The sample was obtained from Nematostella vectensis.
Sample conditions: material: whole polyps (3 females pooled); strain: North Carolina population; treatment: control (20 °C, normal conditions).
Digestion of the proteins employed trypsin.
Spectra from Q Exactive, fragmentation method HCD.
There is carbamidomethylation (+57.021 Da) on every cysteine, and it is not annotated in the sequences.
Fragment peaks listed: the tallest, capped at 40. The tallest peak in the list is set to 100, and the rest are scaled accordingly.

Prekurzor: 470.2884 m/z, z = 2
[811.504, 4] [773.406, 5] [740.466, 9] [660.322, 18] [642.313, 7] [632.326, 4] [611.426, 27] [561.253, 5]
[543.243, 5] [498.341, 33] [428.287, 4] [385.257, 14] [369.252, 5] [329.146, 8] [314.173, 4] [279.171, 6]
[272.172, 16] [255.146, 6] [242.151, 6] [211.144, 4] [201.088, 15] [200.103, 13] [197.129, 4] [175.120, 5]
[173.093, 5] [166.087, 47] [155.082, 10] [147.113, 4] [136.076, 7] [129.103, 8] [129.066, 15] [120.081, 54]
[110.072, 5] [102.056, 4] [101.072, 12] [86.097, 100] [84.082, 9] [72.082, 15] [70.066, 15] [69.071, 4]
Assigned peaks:
- imm. P, 70.066
- imm. L/I, 86.097
- a2+, 101.072
- imm. E, 102.056
- b2+, 129.066
- int(AE-CO), 173.093
- y1+, 175.120
- b3+, 200.103
- int(AE), 201.088
- int(LP), 211.144
- y2-NH3+, 255.146
- y2+, 272.172
- int(AEI), 314.173
- b4+, 329.146
- y3+, 385.257
- y4+, 498.341
- y5+, 611.426
- y6+, 740.466
- y7+, 811.504
Shortlist:
1) GAAEILLPR: 99%
Elemental formula: C42H74N12O12
Calculated mass: 938.5549 Da
Bonds covered: 7 of 8